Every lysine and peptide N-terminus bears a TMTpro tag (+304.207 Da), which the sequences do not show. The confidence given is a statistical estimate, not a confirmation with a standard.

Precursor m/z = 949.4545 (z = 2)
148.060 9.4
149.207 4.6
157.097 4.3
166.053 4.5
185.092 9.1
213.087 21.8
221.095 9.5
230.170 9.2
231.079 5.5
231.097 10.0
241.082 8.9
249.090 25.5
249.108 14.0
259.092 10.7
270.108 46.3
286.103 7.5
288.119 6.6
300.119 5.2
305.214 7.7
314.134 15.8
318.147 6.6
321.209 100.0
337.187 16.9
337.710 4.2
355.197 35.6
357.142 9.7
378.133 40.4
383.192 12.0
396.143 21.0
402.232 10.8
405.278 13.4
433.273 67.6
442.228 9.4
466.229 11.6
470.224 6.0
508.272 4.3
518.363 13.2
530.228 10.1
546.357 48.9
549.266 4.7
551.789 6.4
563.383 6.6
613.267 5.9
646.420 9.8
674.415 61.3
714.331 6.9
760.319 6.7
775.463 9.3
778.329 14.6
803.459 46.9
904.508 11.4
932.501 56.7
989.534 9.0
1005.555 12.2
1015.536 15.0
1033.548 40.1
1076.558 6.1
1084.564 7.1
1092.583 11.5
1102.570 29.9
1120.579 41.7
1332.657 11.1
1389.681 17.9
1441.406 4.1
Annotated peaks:
148.06	y1+ +E
249.11	y2+ +T
396.14	y3+ +M(ox)
778.33	y7+
433.27	b1+ +Q
546.36	b2+ +L
674.42	b3+ +Q
803.46	b4+ +E
932.50	b5+ +E
1033.55	b6+ +T
1120.58	b7+ +S
1332.66	b9+ +PD
1389.68	b10+ +G
231.10	y2-H2O+
378.13	y3-H2O+
714.33	y7-CH4SO+
760.32	y7-H2O+
1015.54	b6-H2O+
1102.57	b7-H2O+
405.28	a1+
518.36	a2+
646.42	a3+
775.46	a4+
904.51	a5+
1005.56	a6+
1092.58	a7+
157.10	internal SP-CO
185.09	internal SP
213.09	internal PD
221.10	internal M(ox)T-CO
231.08	internal M(ox)T-H2O
241.08	internal EE-H2O
249.09	internal M(ox)T
259.09	internal EE
270.11	internal PDG
300.12	internal SPD
318.15	internal GIM(ox)
357.14	internal SPDG
383.19	internal PDGI
530.23	internal PDGIM(ox)
305.21	whole tag
Peptide matches:
1. QLQEETSPDGIM(ox)TE: 99%
Modifications: oxidation on M12
Molecular formula: C72[13C]7H129N17[15N]2O32S
Theoretical neutral mass: 1896.8947 Da
Mass error: -0.1 ppm
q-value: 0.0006
Source protein: NADH dehydrogenase [ubiquinone] 1 beta subcomplex subunit 9 (Ndufb9, Q9CQJ8)
Protein positions: 139-152
Neutral mass: 1896.894 Da
Termini: one end was not made by the enzyme

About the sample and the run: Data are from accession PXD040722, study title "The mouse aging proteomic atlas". Species: Mus musculus. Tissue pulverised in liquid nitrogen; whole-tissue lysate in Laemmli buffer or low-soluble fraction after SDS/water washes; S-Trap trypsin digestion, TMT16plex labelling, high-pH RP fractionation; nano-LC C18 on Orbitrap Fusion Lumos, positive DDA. Sample details: strain: C57BL/6J; genotype: wild type; mixed in run: ages 6, 15, 24 and 30 months. Digest: trypsin. Instrument = Orbitrap Fusion Lumos.